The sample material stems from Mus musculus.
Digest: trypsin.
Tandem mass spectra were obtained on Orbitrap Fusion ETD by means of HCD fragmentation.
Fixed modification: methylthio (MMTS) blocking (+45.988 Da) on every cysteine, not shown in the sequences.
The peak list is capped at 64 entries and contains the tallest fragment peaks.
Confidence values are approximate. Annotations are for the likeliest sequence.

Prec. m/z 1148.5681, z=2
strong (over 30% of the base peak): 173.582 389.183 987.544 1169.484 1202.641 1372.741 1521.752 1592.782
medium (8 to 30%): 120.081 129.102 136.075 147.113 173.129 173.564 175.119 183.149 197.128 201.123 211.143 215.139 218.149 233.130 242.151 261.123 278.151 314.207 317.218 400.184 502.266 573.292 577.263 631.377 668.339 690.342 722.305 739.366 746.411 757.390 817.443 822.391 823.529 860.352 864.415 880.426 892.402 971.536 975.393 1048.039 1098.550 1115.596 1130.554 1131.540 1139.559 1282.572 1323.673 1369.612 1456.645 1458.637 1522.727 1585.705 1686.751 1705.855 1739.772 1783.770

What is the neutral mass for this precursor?
2295.122 Da. Working: subtract the proton mass 1.00728 from the m/z, then multiply by 2.

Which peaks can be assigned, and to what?
147.113  y1 +K
218.149  y2 +A
317.218  y3 +V
631.377  y6 +NTV
746.411  y7 +D
817.443  y8 +A
987.544  y10 +GL
1115.596  y11 +Q
1202.641  y12 +S
1372.741  y14 +GI
1521.752  y15 +C
1592.782  y16 +A
1705.855  y17 +I
129.102  y1-H2O
201.123  y2-NH3
757.390  b7-H2O
1139.559  precursor-H2O^2
242.151  internal-GLA
389.183  internal-PYQ
502.266  internal-PYQI
136.075  Imm-Y

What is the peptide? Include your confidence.
TTPYQIACGISQGLADNTVVAK
Match confidence: confident

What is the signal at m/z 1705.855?
Identity of m/z 1705.855: y17 - the last 17 residues (IACGISQGLADNTVVAK), charge 1+.